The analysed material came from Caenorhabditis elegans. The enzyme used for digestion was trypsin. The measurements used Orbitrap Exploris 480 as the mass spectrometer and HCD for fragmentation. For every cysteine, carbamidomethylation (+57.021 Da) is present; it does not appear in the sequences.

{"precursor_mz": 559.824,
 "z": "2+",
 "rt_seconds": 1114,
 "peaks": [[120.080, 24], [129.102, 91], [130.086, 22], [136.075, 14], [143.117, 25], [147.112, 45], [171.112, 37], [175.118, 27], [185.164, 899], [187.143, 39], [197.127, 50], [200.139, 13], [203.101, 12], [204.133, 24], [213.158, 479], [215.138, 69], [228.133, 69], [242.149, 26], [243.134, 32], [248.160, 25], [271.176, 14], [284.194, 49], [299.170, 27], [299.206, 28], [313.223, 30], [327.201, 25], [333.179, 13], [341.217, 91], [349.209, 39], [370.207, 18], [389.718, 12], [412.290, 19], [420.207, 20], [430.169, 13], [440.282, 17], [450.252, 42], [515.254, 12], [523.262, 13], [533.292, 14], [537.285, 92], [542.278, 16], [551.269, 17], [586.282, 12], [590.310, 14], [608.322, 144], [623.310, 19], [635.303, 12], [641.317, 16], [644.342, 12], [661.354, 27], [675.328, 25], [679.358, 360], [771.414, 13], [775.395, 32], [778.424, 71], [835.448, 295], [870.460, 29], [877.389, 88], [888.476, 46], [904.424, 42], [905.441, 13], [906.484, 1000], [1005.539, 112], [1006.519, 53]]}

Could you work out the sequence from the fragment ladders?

Neutral mass 1117.633 Da (precursor m/z 559.824, 2+).

y series read C-terminus first; origin at water plus a proton (19.018):
y1 147.112: +128.094 = K
y2 248.160: +101.048 = T
y3 349.209: +101.049 = T
y4 450.252: +101.043 = T
y5 537.285: +87.033 = S
y6 608.322: +71.037 = A
y7 679.358: +71.036 = A
y8 778.424: +99.066 = V
y9 835.448: +57.024 = G
y10 906.484: +71.036 = A
y11 1005.539: +99.055 = V
Whole peptide (MH+) minus the last y ion: 113.10 = L/I

Series: b; read from: N-terminus; start: a proton (1.007):
b2 213.158: +212.151 = tentatively L/I + V, order unknown
b3 284.194: +71.036 = A
b4 341.217: +57.023 = G
b5 440.282: +99.065 = V

Sequence matched: IVAGVAASTTTK (theoretical mass 1117.634 Da). The mass differences alone cannot distinguish L from I.

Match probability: 0.99
Peak labels:
- y10, 906.484
- a2, 185.164
- b2, 213.158
- y7, 679.358
- y9, 835.448
- y6, 608.322
- y11, 1005.539
- y5, 537.285
- b4, 341.217
- y1-H2O, 129.102
- y8, 778.424
- internal VAG, 228.133
- b3, 284.194
- y10-H2O, 888.476
- y1, 147.112
- y4, 450.252
- y3, 349.209
- internal VA, 171.112
- a4, 313.223
- y7-H2O, 661.354
- internal AGVA, 299.170
- internal VAA, 242.149
- internal VA-CO, 143.117
- y2, 248.160
- internal VAGV, 327.201
- y1-NH3, 130.086
- a5, 412.290
- b5, 440.282
- y6-H2O, 590.310
- y8^2+, 389.718
- internal TT, 203.101